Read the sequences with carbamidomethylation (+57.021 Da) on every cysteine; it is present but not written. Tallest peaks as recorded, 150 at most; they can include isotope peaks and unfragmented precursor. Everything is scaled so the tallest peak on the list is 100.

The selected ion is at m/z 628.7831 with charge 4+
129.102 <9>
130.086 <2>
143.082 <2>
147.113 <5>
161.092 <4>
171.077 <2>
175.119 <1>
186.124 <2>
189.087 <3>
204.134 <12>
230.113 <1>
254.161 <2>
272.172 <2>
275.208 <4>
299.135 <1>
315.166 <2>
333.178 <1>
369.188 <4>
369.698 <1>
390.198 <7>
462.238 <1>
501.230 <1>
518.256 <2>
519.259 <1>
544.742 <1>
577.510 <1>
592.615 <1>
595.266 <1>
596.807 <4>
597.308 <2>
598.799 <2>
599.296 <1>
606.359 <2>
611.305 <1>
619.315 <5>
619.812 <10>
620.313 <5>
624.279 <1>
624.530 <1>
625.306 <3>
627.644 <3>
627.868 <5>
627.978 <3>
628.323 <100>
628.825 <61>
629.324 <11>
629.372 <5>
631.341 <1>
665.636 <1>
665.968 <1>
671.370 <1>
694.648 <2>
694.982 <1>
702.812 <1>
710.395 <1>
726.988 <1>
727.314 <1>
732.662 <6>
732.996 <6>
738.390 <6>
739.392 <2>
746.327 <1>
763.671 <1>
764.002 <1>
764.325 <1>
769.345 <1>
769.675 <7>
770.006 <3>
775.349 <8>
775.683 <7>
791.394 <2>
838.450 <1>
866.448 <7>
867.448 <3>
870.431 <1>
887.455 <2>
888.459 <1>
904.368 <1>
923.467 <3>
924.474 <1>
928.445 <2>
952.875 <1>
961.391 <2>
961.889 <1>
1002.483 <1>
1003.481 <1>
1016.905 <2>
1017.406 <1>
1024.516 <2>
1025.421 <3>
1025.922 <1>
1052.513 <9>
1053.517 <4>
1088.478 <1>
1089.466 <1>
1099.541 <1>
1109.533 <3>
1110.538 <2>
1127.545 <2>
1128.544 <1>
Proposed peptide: STQNSFRAESSQTCHSEQGDKK
Probability: 99%
Runners-up: -
Chemical formula: C99H158N34O41S
Share of listed intensity explained: 17%
Cleavages seen: 12 of 21
Order not fixed by the main ion series: S1-T2, F6-E9, S11-Q12, S16-D20
Matched peaks: 147.113 (y1 +K), 275.208 (y2 +K), 791.394 (y7), 928.445 (y8 +H), 1088.478 (y9 +C), 544.742 (y9 2+), 595.266 (y10 2+ +T), 702.812 (y12 2+ +SQ), 746.327 (y13 2+ +S), 665.636 (y17 3+), 694.648 (y18 3+ +S), 732.662 (y19 3+ +N), 775.349 (y20 3+ +Q), 189.087 (b2 +ST), 129.102 (y1-H2O), 130.086 (y1-NH3), 171.077 (b2-H2O), 299.135 (b3-H2O), 161.092 (a2), 624.279 (precursor-H2O 4+), 624.530 (precursor-NH3 4+), 665.968 (y17 3+ M+1), 694.982 (y18 3+ M+1), 732.996 (y19 3+ M+1), 775.683 (y20 3+ M+1)

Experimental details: The analysed material came from Homo sapiens. Sample details: clinical group: histologically normal; time: adult; material: natural killer cells; extract: basic reversed-phase peptide fractionation; method: basic reversed-phase fractionation, LTQ Orbitrap Elite; fraction: 02. The digest was prepared with trypsin. Fragmentation type: HCD.